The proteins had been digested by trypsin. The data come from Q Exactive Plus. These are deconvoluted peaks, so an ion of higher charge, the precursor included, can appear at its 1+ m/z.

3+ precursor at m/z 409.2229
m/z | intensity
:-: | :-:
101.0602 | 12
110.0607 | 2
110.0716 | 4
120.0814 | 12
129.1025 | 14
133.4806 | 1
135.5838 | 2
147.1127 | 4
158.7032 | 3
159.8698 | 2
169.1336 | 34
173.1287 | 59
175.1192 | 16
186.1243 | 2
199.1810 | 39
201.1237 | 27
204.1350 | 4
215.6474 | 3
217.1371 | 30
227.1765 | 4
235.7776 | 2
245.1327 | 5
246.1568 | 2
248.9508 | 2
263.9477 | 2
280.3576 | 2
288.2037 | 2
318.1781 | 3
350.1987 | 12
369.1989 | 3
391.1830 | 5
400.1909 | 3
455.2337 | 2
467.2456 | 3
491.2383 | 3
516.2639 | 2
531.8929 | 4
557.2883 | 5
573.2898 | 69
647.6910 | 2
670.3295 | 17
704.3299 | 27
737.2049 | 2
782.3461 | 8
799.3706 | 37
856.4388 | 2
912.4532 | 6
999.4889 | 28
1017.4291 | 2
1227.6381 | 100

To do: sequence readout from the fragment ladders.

Given a precursor m/z of 409.2229 and a charge of 3+, the neutral mass equals 1224.647 Da.

We read the y series from the C-terminus, starting from water plus a proton (19.018):
y1 147.1127: +128.0949 = K
y2 204.1350: +57.0223 = G
y3 318.1781: +114.0431 = N
y4 455.2337: +137.0556 = H
y6 670.3295: +215.0958 = possibly N + T, or Q + S
y7 799.3706: +129.0411 = E
y8 912.4532: +113.0826 = L/I
y9 999.4889: +87.0357 = S
Beyond the last y ion, up to the whole peptide (MH+): 226.17 = a gap consistent with L/I + L/I

These singly charged ions give only part of the sequence: [226.17 Da]SLE[215.0958 Da]HNGK. Mass does not tell L from I, so L stands for either.

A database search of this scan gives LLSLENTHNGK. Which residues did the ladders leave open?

226.17 = LL (calculated 226.168)
215.0958 = NT (calculated 215.091)
The whole peptide comes to 1224.646 Da, against 1224.647 measured.

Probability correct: 0.99
Fragment annotation: 147.1127: y1+; 204.1350: y2+; 318.1781: y3+; 455.2337: y4+; 670.3295: y6+; 799.3706: y7+; 400.1909: y7++; 912.4532: y8+; 999.4889: y9+; 227.1765: b2+; 129.1025: y1-H2O+; 186.1243: y2-H2O+; 782.3461: y7-NH3+; 391.1830: y7-H2O++; 491.2383: y9-H2O++; 199.1810: a2+; 110.0716: immonium H